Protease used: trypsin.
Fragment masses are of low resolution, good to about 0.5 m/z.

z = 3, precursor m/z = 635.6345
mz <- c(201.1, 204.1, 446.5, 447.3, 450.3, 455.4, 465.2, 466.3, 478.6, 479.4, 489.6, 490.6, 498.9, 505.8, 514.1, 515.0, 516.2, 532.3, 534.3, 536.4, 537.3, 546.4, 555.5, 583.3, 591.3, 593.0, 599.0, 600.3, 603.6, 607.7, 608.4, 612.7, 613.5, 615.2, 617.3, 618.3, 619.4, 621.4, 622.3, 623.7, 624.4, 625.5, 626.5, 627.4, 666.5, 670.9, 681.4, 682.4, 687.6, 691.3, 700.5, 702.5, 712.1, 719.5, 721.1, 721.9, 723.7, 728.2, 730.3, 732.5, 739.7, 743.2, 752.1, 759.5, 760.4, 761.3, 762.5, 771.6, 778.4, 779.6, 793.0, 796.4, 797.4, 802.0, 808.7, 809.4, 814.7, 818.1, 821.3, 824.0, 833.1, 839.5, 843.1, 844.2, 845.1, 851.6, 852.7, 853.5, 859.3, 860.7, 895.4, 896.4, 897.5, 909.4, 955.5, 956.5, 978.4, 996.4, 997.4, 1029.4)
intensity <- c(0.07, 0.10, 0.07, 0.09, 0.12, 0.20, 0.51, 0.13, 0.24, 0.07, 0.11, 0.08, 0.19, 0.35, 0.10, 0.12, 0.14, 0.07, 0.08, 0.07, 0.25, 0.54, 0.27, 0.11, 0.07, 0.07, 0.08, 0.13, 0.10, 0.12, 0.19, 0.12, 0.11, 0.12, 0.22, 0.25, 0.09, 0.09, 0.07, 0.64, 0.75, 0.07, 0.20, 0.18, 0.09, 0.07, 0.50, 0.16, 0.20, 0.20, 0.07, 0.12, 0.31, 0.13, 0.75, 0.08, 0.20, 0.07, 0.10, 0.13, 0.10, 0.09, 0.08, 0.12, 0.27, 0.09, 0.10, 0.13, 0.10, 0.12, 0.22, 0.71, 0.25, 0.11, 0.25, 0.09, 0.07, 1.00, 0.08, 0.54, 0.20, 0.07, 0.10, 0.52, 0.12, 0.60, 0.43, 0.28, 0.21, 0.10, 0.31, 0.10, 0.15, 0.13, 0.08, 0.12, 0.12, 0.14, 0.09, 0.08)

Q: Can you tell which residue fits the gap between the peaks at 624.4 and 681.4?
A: The gap amounts to 57.0; the matching residue is glycine (G) at residue mass 57.0.

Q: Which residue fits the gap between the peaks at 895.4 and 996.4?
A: Gap of 101.0 observed, consistent with residue mass 101.0 for threonine (T).

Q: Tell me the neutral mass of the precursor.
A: Multiplying (m/z − 1.00728) by 3 gives a neutral mass of 1903.882 Da.

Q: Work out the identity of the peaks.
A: b(2) (201.1); y(2) (204.1); b(4)-H2O (447.3); y(4) (450.3); y(9)²⁺ (455.4); b(4) (465.2); b(4) isotope (466.3); b(9)²⁺ (498.9); y(10)²⁺ (505.8); a(5) (534.3); y(5) (537.3); b(10)-H2O²⁺ (546.4); b(10)²⁺ (555.5); y(12)-H2O²⁺ (599.0); y(6) (624.4); y(6) isotope (625.5); y(7) (681.4); y(7) isotope (682.4); b(6) (691.3); y(14)²⁺ (721.1); b(7)-H2O (730.3); y(15)²⁺ (771.6); y(8)-H2O (778.4); y(8) (796.4); y(8) isotope (797.4); b(15)²⁺ (802.0); b(16)²⁺ (851.6); b(8) (895.4); b(8) isotope (896.4); y(9) (909.4); b(9)-H2O (978.4); b(9) (996.4); b(9) isotope (997.4)

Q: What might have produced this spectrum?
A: AEYTPEGFTLDGSSFVGK [0.99]